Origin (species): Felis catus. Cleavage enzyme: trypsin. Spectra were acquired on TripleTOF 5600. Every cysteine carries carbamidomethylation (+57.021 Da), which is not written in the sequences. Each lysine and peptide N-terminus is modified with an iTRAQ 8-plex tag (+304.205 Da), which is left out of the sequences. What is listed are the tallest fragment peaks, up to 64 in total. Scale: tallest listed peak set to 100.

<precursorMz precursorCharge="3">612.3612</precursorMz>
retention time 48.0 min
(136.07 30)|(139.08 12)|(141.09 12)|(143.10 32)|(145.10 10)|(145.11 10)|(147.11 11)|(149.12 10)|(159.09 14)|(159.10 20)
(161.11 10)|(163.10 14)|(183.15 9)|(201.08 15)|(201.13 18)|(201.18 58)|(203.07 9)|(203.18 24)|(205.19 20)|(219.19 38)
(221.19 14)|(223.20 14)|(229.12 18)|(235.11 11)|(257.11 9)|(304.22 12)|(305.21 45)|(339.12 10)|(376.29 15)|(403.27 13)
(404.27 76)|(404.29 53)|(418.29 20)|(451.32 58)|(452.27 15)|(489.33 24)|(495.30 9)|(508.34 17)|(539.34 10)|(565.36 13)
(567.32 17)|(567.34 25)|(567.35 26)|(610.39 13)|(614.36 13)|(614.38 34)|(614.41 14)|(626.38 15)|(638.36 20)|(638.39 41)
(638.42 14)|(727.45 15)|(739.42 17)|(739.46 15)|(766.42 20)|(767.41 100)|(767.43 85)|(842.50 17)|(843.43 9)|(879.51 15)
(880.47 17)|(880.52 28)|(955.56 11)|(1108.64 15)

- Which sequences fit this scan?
  VYAELIDLYK
Confidence in the match: very high

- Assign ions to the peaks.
  136.07	imm(Y)
376.29	a1
404.27	b1
451.32	y1
539.34	a2
567.34	b2
610.39	a3
614.38	y2
638.39	b3
727.45	y3
739.42	a4
767.43	b4
842.50	y4
880.52	b5
955.56	y5

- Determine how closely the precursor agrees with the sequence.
  Error -4.6 ppm vs. calculated m/z 612.3640.

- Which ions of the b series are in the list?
  b1, b2, b3, b4 and b5.